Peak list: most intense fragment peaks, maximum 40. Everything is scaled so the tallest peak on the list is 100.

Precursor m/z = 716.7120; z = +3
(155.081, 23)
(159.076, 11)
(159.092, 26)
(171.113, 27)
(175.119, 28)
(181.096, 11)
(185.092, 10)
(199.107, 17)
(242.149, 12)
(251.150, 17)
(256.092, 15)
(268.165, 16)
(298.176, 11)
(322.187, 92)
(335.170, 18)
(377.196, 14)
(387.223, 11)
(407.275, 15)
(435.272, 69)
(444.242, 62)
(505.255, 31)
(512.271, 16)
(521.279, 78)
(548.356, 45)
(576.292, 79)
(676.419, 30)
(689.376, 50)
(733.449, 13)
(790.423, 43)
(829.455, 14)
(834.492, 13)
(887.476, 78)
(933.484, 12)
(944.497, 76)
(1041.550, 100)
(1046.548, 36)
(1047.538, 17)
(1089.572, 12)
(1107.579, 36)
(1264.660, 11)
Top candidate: IAHLIQGTGTDPGPTLAQMAR, probability 99%
Modifications: none
Chemical formula: C92H154N28O29S
Calculated monoisotopic mass: 2147.1157 Da
Mass error: -0.7 ppm
Share of listed intensity explained: 83%
Backbone bonds with an ion: 13 of 20
From protein: Aspartate racemase (SPOA0062, Q5LLG5)
Marked peaks:
* 155.081 = internal PG
* 159.076 = internal GT
* 171.113 = internal PT-CO
* 175.119 = y1
* 181.096 = internal PT-H2O
* 199.107 = internal PT
* 242.149 = internal IQ
* 251.150 = internal HL
* 322.187 = b3
* 377.196 = y3
* 407.275 = a4
* 435.272 = b4
* 444.242 = y8 2+
* 505.255 = y4
* 512.271 = y10-H2O 2+
* 521.279 = y10 2+
* 548.356 = b5
* 576.292 = y5
* 676.419 = b6
* 689.376 = y6
* 790.423 = y7
* 887.476 = y8
* 944.497 = y9
* 1041.550 = y10
* 1089.572 = b11-H2O
* 1107.579 = b11

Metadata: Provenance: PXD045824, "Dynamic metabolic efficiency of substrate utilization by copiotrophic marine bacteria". The study covers Alteromonas macleodii and Ruegeria pomeroyi DSS-3. Sample conditions: strain: DSS-3; material: cells; medium: glucose + acetate. Digestion protease: trypsin. Measurements were performed with Orbitrap Fusion as the instrument.